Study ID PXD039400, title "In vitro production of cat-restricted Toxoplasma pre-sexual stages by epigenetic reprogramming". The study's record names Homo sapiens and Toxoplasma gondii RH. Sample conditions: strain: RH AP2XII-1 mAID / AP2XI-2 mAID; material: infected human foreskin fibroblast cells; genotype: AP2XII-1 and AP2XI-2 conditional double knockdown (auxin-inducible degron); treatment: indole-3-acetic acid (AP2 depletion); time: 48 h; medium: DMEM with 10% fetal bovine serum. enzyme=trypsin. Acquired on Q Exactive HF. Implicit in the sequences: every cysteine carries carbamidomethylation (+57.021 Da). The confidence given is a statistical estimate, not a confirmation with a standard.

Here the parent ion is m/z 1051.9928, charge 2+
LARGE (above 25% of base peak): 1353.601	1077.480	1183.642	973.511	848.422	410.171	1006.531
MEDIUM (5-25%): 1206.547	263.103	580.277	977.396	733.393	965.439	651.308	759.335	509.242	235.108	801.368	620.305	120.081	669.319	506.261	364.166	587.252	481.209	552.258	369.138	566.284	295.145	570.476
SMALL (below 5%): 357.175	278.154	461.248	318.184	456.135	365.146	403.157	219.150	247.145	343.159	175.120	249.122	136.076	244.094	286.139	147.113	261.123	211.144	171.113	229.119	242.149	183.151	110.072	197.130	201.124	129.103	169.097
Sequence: DFFVAAVFENDDLNEVMK [almost certain]
Modified residues: none; Elemental formula: C95H139N21O31S; Monoisotopic mass: 2101.9667 Da; Precursor mass error: +2.1 ppm; Cleavages seen: 14 of 17; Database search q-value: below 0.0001; Observed mass: 2101.971 Da; Order not shown by the fragments: D1-F2, N10-D11, E15-V16
Fragment annotation:
- F immonium, 120.08
- y1-H2O, 129.10
- y1, 147.11
- internal VA, 171.11
- internal DL-CO, 201.12
- internal FV-CO, 219.15
- internal DL, 229.12
- a2, 235.11
- internal VAA, 242.15
- internal EN, 244.09
- internal FV, 247.15
- y2-NH3, 261.12
- b2, 263.10
- y2, 278.15
- internal FF, 295.15
- internal FVA, 318.18
- internal DLN, 343.16
- internal LNE, 357.18
- b3, 410.17
- y4, 506.26
- b4, 509.24
- b5, 580.28
- y5, 620.31
- b6, 651.31
- y6, 733.39
- y7, 848.42
- y9, 1077.48
- y10, 1206.55
- y11, 1353.60